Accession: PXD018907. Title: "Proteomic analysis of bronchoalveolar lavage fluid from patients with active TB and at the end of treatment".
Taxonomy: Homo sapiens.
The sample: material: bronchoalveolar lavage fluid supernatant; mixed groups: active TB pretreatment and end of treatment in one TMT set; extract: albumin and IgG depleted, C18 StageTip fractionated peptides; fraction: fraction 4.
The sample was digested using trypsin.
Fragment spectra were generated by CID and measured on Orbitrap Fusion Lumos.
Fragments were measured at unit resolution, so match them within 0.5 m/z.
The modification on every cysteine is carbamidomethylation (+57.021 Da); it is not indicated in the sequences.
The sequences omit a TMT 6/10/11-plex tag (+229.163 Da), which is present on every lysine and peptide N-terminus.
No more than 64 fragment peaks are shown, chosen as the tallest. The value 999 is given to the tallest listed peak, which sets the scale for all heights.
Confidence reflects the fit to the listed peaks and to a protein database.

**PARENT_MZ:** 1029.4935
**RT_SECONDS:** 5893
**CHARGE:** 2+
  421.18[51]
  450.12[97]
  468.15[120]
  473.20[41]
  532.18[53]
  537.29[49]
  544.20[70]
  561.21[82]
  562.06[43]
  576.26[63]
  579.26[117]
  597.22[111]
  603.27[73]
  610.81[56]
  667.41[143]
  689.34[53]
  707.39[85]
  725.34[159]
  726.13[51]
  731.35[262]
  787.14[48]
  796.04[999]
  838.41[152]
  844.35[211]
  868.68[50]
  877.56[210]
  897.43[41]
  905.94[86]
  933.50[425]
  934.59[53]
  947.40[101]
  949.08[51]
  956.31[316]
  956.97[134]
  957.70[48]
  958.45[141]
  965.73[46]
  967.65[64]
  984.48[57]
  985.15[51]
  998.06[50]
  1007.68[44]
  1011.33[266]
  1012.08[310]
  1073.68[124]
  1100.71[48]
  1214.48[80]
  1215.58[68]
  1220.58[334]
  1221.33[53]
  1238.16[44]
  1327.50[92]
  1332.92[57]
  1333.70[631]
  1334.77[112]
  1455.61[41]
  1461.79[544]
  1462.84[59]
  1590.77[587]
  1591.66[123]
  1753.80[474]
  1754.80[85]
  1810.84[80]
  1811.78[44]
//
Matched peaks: y4-H2O = 450.12; y4 = 468.15; b3 = 532.18; y5-H2O = 579.26; y5 = 597.22; b4 = 603.27; y6 = 725.34; b5 = 731.35; y7 = 838.41; b6 = 844.35; b7 = 958.45; b8 = 1073.68; y10 = 1214.48; y10 M+1 = 1215.58; b9 = 1220.58; y11 = 1327.50; b10 = 1333.70; b10 M+1 = 1334.77; y12 = 1455.61; b11 = 1461.79; b11 M+1 = 1462.84; b12 = 1590.77; b12 M+1 = 1591.66; b13 = 1753.80; b13 M+1 = 1754.80; b14 = 1810.84; b14 M+1 = 1811.78
Leading candidate: AACAQLNDFLQEYGTQ
How sure: 0.99
Mods: only the fixed ones; Calculated mass: 2056.9727 Da; Precursor mass error: -0.1 ppm; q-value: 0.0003; Order not fixed by the main ion series: A1-C3, T15-Q16